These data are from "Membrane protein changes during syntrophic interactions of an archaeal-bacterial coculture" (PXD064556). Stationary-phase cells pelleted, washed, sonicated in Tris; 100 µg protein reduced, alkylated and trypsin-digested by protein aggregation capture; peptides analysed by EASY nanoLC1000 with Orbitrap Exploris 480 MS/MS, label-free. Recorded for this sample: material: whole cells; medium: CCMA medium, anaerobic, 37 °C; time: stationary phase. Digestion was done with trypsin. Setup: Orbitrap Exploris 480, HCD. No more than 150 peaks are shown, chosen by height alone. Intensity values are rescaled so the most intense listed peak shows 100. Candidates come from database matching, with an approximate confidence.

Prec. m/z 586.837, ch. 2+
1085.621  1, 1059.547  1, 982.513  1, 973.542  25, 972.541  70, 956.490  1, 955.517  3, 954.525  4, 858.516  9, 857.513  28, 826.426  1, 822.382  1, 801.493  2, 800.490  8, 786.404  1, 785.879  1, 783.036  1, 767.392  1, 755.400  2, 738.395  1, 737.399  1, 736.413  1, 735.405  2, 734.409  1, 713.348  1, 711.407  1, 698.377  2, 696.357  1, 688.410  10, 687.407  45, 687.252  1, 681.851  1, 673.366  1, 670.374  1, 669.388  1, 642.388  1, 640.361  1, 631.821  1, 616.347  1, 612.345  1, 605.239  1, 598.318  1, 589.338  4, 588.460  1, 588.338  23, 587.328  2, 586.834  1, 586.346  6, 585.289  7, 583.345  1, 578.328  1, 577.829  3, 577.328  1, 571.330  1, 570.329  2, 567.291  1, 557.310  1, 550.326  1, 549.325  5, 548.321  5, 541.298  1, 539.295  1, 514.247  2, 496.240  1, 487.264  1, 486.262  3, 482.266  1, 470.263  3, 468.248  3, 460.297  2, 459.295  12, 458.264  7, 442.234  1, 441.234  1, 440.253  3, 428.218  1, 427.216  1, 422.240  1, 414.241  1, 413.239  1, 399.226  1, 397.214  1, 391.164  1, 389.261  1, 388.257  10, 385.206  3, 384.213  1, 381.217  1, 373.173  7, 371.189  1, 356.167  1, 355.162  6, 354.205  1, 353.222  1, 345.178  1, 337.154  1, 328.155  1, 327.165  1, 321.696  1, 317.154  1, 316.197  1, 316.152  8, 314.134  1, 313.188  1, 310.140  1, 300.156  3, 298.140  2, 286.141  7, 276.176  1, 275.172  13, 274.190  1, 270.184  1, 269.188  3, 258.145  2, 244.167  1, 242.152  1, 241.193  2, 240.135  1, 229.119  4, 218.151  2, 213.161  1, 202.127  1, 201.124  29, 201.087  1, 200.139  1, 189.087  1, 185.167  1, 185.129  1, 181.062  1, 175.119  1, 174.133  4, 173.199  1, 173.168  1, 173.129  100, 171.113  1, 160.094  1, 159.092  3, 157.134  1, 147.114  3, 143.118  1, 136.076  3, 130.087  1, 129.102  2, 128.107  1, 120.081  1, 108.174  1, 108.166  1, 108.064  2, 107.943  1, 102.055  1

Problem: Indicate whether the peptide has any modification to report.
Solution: Negative.

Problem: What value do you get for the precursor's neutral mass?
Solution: 1171.659 Da, from (m/z − 1.00728) × 2.

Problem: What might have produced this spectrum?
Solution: SLDGLVEAIGAK
Estimated probability: 99%

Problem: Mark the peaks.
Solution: 102.055 = imm. E; 129.102 = y1-H2O; 130.087 = y1-NH3; 143.118 = GL-CO internal; 147.114 = y1; 157.134 = AI-CO internal; 171.113 = GL internal; 173.129 = a2; 174.133 = a2 M+1; 185.129 = AI internal; 185.167 = LV-CO internal; 200.139 = y2-H2O; 201.087 = EA internal; 201.124 = b2; 202.127 = b2 M+1; 213.161 = LV internal; 218.151 = y2; 229.119 = LD internal; 242.152 = AIG internal; 258.145 = y3-NH3; 270.184 = GLV internal; 275.172 = y3; 276.176 = y3 M+1; 286.141 = LDG internal; 298.140 = b3-H2O; 300.156 = VEA internal; 313.188 = AIGA internal; 316.152 = b3; 317.154 = b3 M+1; 345.178 = a4; 355.162 = b4-H2O; 356.167 = b4-H2O M+1; 373.173 = b4; 388.257 = y4; 389.261 = y4 M+1; 399.226 = LDGL internal; 413.239 = LVEA internal; 414.241 = LVEA internal M+1; 458.264 = a5; 459.295 = y5; 460.297 = y5 M+1; 468.248 = b5-H2O; 486.262 = b5; 487.264 = b5 M+1; 570.329 = y6-H2O; 571.330 = y6-H2O M+1; 577.829 = prec-H2O(2+); 578.328 = prec-H2O(2+) M+1; 586.834 = prec(2+); 670.374 = y7-NH3; 687.407 = y7; 688.410 = y7 M+1; 696.357 = b7-H2O; 767.392 = b8-H2O; 800.490 = y8; 801.493 = y8 M+1; 857.513 = y9; 858.516 = y9 M+1; 954.525 = y10-H2O; 972.541 = y10; 973.542 = y10 M+1; 1085.621 = y11